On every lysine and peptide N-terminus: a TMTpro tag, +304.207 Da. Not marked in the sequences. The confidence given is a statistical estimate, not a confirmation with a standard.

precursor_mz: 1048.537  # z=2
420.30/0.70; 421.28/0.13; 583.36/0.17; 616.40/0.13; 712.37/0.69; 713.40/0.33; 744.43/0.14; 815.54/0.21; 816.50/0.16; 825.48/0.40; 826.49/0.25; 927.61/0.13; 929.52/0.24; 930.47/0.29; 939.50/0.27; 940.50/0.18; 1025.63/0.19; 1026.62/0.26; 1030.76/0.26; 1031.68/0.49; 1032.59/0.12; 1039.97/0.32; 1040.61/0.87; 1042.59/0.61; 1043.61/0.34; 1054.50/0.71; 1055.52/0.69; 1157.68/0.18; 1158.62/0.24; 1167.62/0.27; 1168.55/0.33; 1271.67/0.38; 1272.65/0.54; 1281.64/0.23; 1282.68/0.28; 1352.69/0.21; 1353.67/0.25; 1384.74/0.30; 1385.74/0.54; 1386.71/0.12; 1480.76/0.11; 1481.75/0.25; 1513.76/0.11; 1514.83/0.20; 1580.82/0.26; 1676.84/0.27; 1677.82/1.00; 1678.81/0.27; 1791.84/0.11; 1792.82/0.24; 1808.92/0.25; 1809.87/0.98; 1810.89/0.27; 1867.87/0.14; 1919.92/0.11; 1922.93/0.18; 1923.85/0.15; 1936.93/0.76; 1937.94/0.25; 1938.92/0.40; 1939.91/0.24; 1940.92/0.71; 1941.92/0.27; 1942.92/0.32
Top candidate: DYEINDLNAQVNDLR
Chance of being right: 99%
Could also be: none in contention
Chemical formula: C83[13C]7H143N23[15N]2O32
Theoretical neutral mass: 2095.0507 Da
Matched intensity: 41%
Bonds covered: 11 of 14
Protein: Troponin I (wupA-RB, E4NKJ4)
Position in protein: 121-135
Protein's organism: Drosophila melanogaster
Stretches of unproven order: V11-D13, L14-R15
Identified fragments:
b1: 420.30
b1 isotope: 421.28
b2: 583.36
y5: 616.40
b3: 712.37
b3 isotope: 713.40
y6: 744.43
y7: 815.54
b4: 825.48
b4 isotope: 826.49
y8: 929.52
b5: 939.50
b5 isotope: 940.50
y9-NH3: 1025.63
a6: 1026.62
precursor-H2O²⁺: 1039.97
y9: 1042.59
y9 isotope: 1043.61
b6: 1054.50
y10: 1157.68
b7: 1167.62
y11: 1271.67
b8: 1281.64
b9: 1352.69
y12: 1384.74
b10: 1480.76
y13: 1513.76
y14: 1676.84
b13-NH3: 1791.84
b13: 1808.92

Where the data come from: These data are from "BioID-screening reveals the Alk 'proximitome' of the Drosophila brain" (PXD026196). The sample under study is from Drosophila melanogaster. Sample details: material: larval brain; extract: streptavidin pull-down of biotinylated proteins. enzyme=trypsin. Mass spectrometer: Orbitrap Fusion Lumos. Fragmentation method: CID. Fragments were measured at unit resolution, so match them within 0.5 m/z.